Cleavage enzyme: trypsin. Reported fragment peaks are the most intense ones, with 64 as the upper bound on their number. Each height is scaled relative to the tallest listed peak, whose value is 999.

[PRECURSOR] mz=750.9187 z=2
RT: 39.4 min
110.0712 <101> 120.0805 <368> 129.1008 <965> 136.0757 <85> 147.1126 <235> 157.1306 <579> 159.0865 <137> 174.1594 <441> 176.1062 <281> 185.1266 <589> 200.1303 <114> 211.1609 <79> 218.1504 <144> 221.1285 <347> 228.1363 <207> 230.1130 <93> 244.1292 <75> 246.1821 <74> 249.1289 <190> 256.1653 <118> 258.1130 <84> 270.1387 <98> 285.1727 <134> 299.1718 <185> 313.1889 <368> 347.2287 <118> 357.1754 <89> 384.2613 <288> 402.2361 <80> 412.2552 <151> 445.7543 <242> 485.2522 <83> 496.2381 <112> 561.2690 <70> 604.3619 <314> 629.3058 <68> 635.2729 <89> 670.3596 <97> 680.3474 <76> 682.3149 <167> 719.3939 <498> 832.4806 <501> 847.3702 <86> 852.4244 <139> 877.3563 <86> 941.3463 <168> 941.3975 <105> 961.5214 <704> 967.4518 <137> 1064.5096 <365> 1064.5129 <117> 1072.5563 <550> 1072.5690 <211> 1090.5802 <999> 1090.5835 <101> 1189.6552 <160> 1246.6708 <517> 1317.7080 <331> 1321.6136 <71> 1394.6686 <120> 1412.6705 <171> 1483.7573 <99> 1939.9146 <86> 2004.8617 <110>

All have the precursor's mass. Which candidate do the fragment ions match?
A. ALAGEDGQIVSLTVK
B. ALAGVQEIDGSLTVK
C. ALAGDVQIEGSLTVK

ALAGVQEIDGSLTVK, listed as B. A count of matched b and y ions gives 6 for A, 11 for B and 7 for C.

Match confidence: 99%
Assigned peaks: y1-H2O = 129.10, y1 = 147.11, a2 = 157.13, b2 = 185.13, AGV internal = 228.14, y2 = 246.18, b3 = 256.17, b4 = 313.19, y3 = 347.23, VQE internal = 357.18, a5 = 384.26, b5 = 412.26, y6 = 604.36, y7 = 719.39, y8 = 832.48, y9 = 961.52, y10-NH3 = 1072.56